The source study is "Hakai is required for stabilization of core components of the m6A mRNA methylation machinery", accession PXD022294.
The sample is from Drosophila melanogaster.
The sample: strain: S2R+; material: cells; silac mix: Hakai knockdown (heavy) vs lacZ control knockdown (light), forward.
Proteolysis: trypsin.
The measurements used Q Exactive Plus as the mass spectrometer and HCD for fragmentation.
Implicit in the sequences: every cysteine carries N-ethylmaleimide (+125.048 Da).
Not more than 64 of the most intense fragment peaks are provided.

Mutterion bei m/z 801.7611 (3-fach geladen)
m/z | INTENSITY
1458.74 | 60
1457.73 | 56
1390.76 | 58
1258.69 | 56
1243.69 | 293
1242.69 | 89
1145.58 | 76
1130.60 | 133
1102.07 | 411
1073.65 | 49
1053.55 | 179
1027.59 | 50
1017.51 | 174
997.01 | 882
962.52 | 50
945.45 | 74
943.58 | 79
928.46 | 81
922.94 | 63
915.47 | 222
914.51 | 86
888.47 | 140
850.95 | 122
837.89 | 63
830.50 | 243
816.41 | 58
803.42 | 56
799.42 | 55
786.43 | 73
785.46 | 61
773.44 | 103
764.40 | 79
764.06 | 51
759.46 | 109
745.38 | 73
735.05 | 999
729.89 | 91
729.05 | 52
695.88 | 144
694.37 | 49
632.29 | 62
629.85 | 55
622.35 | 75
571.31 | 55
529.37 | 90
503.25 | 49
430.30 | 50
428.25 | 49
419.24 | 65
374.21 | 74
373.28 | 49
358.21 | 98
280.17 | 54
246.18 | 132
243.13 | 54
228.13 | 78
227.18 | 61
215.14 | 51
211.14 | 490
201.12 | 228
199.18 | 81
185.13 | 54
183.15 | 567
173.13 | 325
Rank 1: LSPIYEELAEKLQ[Deamidated]DEDVAIVK
Match probability: 99%
PTMs: deamidation on Q13 | Theoretical neutral mass: 2402.2468 Da | Mass error: +6.1 ppm | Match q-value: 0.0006
Peak labels:
* 735.05 = y19 3+
* 997.01 = y17 2+
* 183.15 = int(PI-CO)
* 211.14 = int(PI)
* 1102.07 = y19 2+
* 173.13 = a2
* 201.12 = b2
* 915.47 = y16 2+
* 1053.55 = y18 2+
* 1017.51 = y9
* 888.47 = y8
* 1130.60 = y10
* 246.18 = y2
* 850.95 = y15 2+
* 773.44 = y7
* 729.89 = y13 2+
* 529.37 = y5
* 764.40 = y20 3+ iso1
* 374.21 = int(PIY)
* 745.38 = int(PIYEEL)
* 786.43 = y14 2+
* 632.29 = int(PIYEE)
* 1258.69 = y11
* 629.85 = y11 2+
* 280.17 = b3-H2O
* 185.13 = int(LA)
* 243.13 = int(EL)
* 764.06 = y20 3+
* 215.14 = int(EL-CO)
* 430.30 = y4
* 503.25 = int(PIYE)
* 694.37 = y12 2+